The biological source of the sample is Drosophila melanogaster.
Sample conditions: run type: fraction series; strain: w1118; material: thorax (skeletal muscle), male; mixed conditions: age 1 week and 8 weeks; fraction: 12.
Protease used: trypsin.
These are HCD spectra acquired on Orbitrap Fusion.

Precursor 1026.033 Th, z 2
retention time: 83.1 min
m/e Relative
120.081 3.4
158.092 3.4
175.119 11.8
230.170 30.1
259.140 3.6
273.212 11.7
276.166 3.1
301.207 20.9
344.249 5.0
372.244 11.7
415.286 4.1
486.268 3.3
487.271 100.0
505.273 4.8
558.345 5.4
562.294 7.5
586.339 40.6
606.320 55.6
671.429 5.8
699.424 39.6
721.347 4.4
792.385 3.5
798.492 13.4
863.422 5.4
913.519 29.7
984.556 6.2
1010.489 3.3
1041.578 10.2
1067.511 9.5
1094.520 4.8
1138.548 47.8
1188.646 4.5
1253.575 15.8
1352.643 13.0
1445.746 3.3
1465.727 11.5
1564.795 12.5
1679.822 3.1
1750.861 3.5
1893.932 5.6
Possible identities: {"(tmt)-AADVLVDAGFAADTTQTR": 0.99}
Modified residues: a TMT 6/10/11-plex tag on the N-terminus | Calculated monoisotopic mass: 2050.0534 Da | Intensity explained: 96% | Bonds covered: 16 of 17 | From protein: Short stop, isoform H (shot, A1Z9J3) | Order taken from the database: T15-Q16
Peak assignments: {"y1": 175.119, "y2": 276.166, "y4": 505.273, "y5": 606.320, "y6": 721.347, "y7": 792.385, "y8": 863.422, "y9": 1010.489, "y10": 1067.511, "y11": 1138.548, "y12": 1253.575, "y13": 1352.643, "y14": 1465.727, "y15": 1564.795, "y16": 1679.822, "y17": 1750.861, "b1": 301.207, "b2": 372.244, "b3": 487.271, "b4": 586.339, "b5": 699.424, "b6": 798.492, "b7": 913.519, "b8": 984.556, "b9": 1041.578, "b10": 1188.646, "b13": 1445.746, "y1-NH3": 158.092, "y2-NH3": 259.140, "a1": 273.212, "a2": 344.249, "a4": 558.345, "a5": 671.429, "imm(F)": 120.081, "intact tag": 230.170}